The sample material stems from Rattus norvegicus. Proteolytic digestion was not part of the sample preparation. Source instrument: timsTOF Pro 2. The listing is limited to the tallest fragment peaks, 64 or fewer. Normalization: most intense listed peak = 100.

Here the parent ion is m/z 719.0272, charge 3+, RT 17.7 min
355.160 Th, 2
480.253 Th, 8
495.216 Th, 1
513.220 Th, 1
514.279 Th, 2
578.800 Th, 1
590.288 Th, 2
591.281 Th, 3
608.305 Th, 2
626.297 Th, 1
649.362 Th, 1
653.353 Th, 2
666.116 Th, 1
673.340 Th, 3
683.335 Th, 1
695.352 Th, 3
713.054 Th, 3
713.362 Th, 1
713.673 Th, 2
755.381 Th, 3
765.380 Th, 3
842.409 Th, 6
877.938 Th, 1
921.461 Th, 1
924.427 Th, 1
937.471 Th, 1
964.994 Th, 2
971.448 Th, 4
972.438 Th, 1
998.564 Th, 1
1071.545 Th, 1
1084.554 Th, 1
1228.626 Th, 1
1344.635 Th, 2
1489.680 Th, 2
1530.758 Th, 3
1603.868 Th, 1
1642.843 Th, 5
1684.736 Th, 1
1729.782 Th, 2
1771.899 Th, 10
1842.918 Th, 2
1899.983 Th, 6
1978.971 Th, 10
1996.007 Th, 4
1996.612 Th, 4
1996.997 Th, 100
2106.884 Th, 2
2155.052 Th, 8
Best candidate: ASPQELGKPYLESFQPNLH (firm)
Molecular formula: C98H147N25O30
Calculated monoisotopic mass: 2154.0746 Da
Error: -6.9 ppm
Intensity explained: 83%
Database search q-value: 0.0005
Order taken from the database: P9-Y10, P16-H19
Fragment matches: int. PQE (355.16); y4 (480.25); b5-H2O (495.22); b5 (513.22); y5-NH3 (591.28); y5 (608.31); b6 (626.30); int. PQELGK (653.35); b7 (683.34); y18+++ (695.35); parent-NH3+++ (713.36); y6 (755.38); y13++ (765.38); y7 (842.41); b16-H2O++ (877.94); y8 (971.45); y8 M+1 (972.44); b10 (1071.55); y9 (1084.55); y11 (1344.64); b14-NH3 (1530.76); y14 (1642.84); y15 (1771.90); y16 (1899.98); y17-H2O (1978.97); y17 (1997.00); parent (2155.05)